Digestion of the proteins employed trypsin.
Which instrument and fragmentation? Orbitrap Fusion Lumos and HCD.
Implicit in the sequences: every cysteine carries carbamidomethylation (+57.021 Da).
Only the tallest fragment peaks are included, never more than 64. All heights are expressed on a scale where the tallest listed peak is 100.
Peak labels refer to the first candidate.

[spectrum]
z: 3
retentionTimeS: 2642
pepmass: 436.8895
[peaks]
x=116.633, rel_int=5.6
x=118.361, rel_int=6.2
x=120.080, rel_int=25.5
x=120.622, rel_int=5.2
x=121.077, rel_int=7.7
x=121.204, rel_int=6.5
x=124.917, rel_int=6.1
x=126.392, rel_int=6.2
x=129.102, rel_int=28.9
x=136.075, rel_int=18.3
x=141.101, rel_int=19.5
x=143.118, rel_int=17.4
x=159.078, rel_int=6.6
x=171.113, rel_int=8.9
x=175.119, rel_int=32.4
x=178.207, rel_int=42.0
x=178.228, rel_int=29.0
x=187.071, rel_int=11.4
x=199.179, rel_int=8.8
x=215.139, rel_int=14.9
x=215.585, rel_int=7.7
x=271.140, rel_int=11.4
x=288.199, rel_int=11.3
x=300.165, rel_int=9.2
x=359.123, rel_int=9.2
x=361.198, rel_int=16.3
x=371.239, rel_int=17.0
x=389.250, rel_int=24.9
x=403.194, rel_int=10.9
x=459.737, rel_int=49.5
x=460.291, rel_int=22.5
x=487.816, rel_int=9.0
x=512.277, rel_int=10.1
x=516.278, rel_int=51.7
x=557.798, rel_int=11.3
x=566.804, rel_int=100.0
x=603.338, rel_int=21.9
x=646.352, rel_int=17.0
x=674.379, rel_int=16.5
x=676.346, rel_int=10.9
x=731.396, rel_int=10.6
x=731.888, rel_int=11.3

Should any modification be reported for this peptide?
Yes, this peptide has a diglycine remnant of ubiquitin on K2.

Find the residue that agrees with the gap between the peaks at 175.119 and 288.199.
The two peaks differ by 113.080; this matches leucine or isoleucine (L/I), residue mass 113.084.

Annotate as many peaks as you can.
175.119 [y(1) +R], 288.199 [y(2) +L], 389.250 [y(3) +T], 460.291 [y(4) +A], 646.352 [y(6) +GE], 300.165 [b(2) +GK(+114.04)], 371.239 [y(3)-H2O], 120.080 [immonium F]

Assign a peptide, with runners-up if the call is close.
1) GK(+114.04)FSEGEATLR [near certain, 99%]

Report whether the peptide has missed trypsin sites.
Missed cleavages: none.

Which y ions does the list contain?
y1, y2, y3, y4 and y6.

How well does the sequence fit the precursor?
Calc. m/z 436.8896, error -0.2 ppm.

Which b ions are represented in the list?
b2.